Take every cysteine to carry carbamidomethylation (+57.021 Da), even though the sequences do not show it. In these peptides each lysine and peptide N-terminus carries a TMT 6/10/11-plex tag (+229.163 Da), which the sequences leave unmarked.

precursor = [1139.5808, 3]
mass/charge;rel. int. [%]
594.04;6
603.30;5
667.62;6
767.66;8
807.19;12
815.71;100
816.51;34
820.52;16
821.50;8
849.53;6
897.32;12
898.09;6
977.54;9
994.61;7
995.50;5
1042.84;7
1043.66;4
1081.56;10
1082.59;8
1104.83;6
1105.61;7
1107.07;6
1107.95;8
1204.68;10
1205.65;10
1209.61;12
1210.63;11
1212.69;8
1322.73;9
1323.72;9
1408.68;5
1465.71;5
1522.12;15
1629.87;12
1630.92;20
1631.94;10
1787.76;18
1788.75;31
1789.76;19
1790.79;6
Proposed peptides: {"YLAGADPSTVEMCYPPIIQSGGNYNLK": 0.90}
Elemental formula: C147[13C]8H240N34[15N]2O46S2
Theoretical neutral mass: 3415.7198 Da
Organism: Homo sapiens
Precursor neutral mass: 3415.721 Da
Residues whose order the peaks leave open: Y1-D6, P7-T9, M12-C13, P15-I17, G21-Y24, N25-K27
Peak labels: {"603.30": "y3", "815.71": "y13^2", "820.52": "b6", "821.50": "b6+i", "897.32": "y14^2", "994.61": "y7", "995.50": "y7+i", "1042.84": "y16^2", "1081.56": "y8", "1082.59": "y8+i", "1104.83": "b18^2", "1105.61": "b9", "1107.07": "y17^2", "1204.68": "b10", "1209.61": "y9", "1210.63": "y9+i", "1322.73": "y10", "1323.72": "y10+i", "1629.87": "y13", "1787.76": "b14"}

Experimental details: The sample was prepared from Homo sapiens. Sample conditions: fraction: 17. The peptides come from proteins digested with trypsin. MS instrument: Orbitrap Fusion Lumos | fragmentation: CID. Fragment tolerance: 0.5 m/z.